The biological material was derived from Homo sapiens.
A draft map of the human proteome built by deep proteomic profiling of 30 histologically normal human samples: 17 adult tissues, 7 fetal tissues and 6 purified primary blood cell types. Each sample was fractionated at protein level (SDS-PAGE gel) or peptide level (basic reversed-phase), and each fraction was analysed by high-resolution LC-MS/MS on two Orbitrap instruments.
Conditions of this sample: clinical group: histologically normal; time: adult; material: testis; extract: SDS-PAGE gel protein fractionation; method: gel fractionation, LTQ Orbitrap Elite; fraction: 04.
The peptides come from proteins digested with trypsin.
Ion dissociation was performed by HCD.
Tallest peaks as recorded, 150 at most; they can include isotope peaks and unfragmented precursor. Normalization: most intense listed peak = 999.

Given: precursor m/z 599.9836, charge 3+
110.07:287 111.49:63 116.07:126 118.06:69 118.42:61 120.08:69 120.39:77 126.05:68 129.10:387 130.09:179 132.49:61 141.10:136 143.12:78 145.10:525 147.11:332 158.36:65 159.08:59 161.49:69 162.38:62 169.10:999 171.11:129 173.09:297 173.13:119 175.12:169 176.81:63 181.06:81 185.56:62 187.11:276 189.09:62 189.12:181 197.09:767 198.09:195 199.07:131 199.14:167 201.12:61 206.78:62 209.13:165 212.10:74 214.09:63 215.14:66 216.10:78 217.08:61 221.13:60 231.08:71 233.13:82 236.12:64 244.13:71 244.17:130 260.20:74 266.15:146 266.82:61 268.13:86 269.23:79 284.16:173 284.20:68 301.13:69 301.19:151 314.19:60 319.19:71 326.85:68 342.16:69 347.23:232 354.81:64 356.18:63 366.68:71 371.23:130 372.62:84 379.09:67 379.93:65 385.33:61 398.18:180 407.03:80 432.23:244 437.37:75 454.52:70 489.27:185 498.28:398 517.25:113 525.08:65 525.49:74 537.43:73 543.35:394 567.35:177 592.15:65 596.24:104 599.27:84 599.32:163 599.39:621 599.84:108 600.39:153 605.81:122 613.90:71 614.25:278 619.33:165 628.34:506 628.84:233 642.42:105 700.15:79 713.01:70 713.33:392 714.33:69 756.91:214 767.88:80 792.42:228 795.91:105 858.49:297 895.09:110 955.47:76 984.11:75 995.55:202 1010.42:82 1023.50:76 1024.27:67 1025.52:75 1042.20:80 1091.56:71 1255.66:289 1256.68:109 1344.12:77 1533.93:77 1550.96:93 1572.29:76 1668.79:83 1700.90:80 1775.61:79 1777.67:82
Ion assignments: y1 147.11 | y2 260.20 | y3 347.23 | y5 543.35 | y6 642.42 | y8 858.49 | y9 995.55 | y9^2 498.28 | y11 1255.66 | y11^2 628.34 | y14^2 756.91 | y15^2 792.42 | y1-18 129.10 | y1-17 130.09 | y4-17^2 215.14 | y9-18^2 489.27 | y11-18^2 619.33 | b2-18 197.09 | b3-18 268.13 | a1 116.07 | a2 187.11 | ASG-18 internal 198.09 | ASG internal 216.10 | PVS-18 internal 266.15 | PVS internal 284.16 | PYH internal 398.18 | PYHSE internal 614.25 | PYHSEV internal 713.33 | Imm-H 110.07 | y11^2+i 628.84 | PYHSEV internal+i 714.33
Best match: [+42.0106]-TAASGIPYHSEVPVSLK, 0.99
Mods: acetylation on the N-terminus
Formula: C81H128N20O26
Theoretical neutral mass: 1796.9309 Da
Protein: Spectrin beta chain, non-erythrocytic 1 (SPTBN1, Q01082)
Taxon: Homo sapiens